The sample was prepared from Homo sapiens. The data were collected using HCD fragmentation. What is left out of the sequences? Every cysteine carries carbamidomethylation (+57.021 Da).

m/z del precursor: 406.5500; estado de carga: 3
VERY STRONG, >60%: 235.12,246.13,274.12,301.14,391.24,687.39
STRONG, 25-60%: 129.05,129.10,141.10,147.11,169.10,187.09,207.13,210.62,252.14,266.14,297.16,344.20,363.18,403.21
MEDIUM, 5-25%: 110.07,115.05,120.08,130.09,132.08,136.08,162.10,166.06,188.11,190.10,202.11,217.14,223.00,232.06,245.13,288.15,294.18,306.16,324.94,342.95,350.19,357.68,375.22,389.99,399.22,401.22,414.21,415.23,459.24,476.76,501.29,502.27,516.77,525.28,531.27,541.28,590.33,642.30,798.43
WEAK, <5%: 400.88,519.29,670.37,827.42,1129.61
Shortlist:
#1 PAPHQPAQPFK | 90%
Modifications: none | Elemental formula: C57H84N16O14 | Mass error: -5.8 ppm | Explained intensity: 61% | Cleavages seen: 9 of 10 | Protein match: Transducin-like enhancer protein 4 (TLE4, Q04727) | Location: 15-25 | Protein's organism: Homo sapiens | Precursor neutral mass: 1216.628 Da | Order taken from the database: P1-A2
Peak labels:
y1: 147.11
y2: 294.18
y3: 391.24
y4: 519.29
y5: 590.33
y6: 687.39
y6^2: 344.20
y8^2: 476.76
y9^2: 525.28
b2: 169.10
b4: 403.21
b4^2: 202.11
b5: 531.27
b5^2: 266.14
b7^2: 350.19
b8: 827.42
b8^2: 414.21
y1-H2O: 129.10
y1-NH3: 130.09
y4-H2O: 501.29
y4-NH3: 502.27
y7-NH3: 798.43
y9-NH3^2: 516.77
a2: 141.10
a4: 375.22
precursor-NH3^3: 400.88
int(PH-CO): 207.13
int(PF-CO): 217.14
int(PH): 235.12
int(PF): 245.13
int(QPA): 297.16
int(APH): 306.16
int(PHQ): 363.18
int(PAQPF): 541.28
imm H: 110.07
imm F: 120.08
precursor-NH3^3 13C: 401.22